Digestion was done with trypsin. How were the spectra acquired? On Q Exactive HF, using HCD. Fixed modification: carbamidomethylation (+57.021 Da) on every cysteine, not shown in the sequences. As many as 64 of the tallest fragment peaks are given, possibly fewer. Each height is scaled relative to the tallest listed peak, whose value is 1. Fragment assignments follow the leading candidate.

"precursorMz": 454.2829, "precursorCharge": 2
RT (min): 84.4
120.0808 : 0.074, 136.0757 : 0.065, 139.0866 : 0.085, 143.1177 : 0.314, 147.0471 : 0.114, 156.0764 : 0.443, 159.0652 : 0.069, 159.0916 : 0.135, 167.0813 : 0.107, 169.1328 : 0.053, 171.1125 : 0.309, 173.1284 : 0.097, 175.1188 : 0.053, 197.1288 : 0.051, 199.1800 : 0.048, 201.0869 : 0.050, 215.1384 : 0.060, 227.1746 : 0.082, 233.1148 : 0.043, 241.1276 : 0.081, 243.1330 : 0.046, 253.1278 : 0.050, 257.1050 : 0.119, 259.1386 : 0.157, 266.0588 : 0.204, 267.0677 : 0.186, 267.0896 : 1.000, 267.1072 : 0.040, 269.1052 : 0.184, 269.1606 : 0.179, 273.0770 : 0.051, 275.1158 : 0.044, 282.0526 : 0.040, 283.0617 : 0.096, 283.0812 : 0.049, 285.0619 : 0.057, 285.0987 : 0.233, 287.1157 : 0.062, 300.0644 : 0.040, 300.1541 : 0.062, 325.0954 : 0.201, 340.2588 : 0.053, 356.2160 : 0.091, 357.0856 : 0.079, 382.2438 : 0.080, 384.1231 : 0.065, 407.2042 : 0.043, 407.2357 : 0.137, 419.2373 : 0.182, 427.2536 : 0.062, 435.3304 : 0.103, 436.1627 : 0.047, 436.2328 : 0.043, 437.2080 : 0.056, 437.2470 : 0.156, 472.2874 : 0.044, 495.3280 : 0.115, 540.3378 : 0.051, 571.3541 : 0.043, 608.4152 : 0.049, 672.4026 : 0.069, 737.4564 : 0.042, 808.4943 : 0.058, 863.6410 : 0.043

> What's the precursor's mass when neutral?
The m/z less the proton mass (1.00728), all multiplied by 2, is 906.551 Da.

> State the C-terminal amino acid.
It is histidine (H).

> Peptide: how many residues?
Peptide length = 8 residues.

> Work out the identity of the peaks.
156.0764 is y1, 269.1606 is y2, 382.2438 is y3, 495.3280 is y4, 608.4152 is y5, 737.4564 is y6, 808.4943 is y7, 171.1125 is b2, 300.1541 is b3, 143.1177 is a2, 340.2588 is internal-LLL, 356.2160 is internal-ELL, 427.2536 is internal-AELL

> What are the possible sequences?
VAELLLLH
Conf.: high

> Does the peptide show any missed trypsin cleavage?
There are none.

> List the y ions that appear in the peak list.
y1, y2, y3, y4, y5, y6 and y7.